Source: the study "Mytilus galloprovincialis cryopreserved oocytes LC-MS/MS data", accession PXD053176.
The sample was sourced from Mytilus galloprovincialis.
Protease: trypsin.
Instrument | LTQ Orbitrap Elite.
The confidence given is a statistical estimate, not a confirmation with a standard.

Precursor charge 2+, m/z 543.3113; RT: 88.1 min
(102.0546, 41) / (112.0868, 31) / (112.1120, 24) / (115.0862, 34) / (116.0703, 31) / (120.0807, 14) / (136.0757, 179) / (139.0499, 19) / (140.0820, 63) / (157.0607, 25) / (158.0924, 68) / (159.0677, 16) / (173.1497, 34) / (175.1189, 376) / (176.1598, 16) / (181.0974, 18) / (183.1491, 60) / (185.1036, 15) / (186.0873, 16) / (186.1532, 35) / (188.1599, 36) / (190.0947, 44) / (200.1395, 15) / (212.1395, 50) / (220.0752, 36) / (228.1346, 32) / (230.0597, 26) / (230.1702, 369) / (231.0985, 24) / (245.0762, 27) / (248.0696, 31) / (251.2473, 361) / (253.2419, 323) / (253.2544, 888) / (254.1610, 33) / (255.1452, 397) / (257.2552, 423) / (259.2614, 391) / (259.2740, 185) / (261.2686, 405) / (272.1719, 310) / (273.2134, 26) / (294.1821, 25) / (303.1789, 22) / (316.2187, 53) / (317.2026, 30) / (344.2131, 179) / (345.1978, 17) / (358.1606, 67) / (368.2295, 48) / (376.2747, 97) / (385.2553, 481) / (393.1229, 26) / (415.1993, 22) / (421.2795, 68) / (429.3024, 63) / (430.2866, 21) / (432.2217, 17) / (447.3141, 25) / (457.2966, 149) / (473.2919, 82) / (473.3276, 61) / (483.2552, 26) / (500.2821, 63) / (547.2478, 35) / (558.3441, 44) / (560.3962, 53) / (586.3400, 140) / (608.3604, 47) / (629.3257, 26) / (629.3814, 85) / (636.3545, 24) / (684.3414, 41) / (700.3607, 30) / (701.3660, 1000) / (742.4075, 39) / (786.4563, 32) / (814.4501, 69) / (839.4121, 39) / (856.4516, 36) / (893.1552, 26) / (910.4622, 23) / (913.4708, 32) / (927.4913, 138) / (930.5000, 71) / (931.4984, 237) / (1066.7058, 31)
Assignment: [TMT6plex]-NLEDIPR, 0.99
Modified residues: a TMT 6/10/11-plex tag on the N-terminus | Chemical formula: C44[13C]4H81N12[15N]O15 | Calculated mass: 1084.6080 Da | Precursor mass error: +0.1 ppm | Matched intensity: 44% | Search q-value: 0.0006 | Observed mass: 1084.608 Da
Matched peaks: 701.3660 = b(4), 385.2553 = y(3), 255.1452 = y(2)-NH3, 175.1189 = y(1), 230.1702 = whole tag, 272.1719 = y(2), 344.2131 = b(1), 457.2966 = b(2), 586.3400 = b(3), 814.4501 = b(5), 158.0924 = y(1)-NH3, 358.1606 = internal LED, 500.2821 = y(4), 429.3024 = a(2), 316.2187 = a(1), 368.2295 = y(3)-NH3, 558.3441 = a(3), 684.3414 = b(4)-NH3, 102.0546 = immonium E, 742.4075 = y(6), 254.1610 = y(2)-H2O, 786.4563 = a(5), 112.0868 = immonium R-NH3, 629.3257 = y(5), 483.2552 = y(4)-NH3